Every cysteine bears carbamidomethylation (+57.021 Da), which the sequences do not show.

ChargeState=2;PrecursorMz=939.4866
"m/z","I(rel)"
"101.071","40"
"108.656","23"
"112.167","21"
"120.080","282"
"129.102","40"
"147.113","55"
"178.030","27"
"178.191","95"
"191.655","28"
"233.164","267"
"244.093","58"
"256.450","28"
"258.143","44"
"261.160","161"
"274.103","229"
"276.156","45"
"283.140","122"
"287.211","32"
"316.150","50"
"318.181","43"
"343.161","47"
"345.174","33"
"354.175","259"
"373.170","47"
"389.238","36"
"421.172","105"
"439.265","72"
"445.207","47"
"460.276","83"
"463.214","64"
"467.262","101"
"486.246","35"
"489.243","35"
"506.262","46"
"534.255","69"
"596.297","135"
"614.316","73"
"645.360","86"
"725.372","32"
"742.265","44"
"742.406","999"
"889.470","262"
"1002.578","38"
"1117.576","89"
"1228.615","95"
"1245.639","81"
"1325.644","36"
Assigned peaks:
| m/z | ion |
|---|---|
| 742.406 | y7 |
| 120.080 | F immonium |
| 233.164 | a2 |
| 889.470 | y8 |
| 354.175 | internal PGQA |
| 274.103 | internal SDA |
| 261.160 | b2 |
| 283.140 | internal PGQ |
| 467.262 | internal PGQAI |
| 1228.615 | y11-NH3 |
| 1117.576 | y10 |
| 645.360 | y6 |
| 460.276 | y4 |
| 1245.639 | y11 |
| 614.316 | y11-H2O++ |
| 534.255 | b5 |
| 463.214 | b4 |
| 244.093 | internal QD |
| 147.113 | y1 |
| 316.150 | internal LSD |
| 445.207 | b4-H2O |
| 373.170 | internal SDAV |
| 343.161 | internal VQD |
| 506.262 | a5 |
| 276.156 | y2 |
| 258.143 | y2-H2O |
| 129.102 | y1-H2O |
| 101.071 | Q immonium |
| 1002.578 | y9 |
| 389.238 | y3 |
| 725.372 | y7-NH3 |
Sequence: FLSDAVQDLFPGQAIEK
Conf.: near certain
Modified residues: none; Formula: C86H132N20O27; Bonds covered: 13 of 16; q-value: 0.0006; Measured neutral mass: 1876.959 Da; Residues whose order the peaks leave open: F1-L2, S3-D4, G12-Q13

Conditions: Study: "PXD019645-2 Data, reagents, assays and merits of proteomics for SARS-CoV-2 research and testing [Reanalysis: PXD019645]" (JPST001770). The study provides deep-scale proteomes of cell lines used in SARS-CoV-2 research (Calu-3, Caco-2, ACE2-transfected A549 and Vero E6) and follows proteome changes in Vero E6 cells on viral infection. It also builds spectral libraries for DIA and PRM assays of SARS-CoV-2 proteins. enzyme=trypsin. Measured on Orbitrap Fusion Lumos.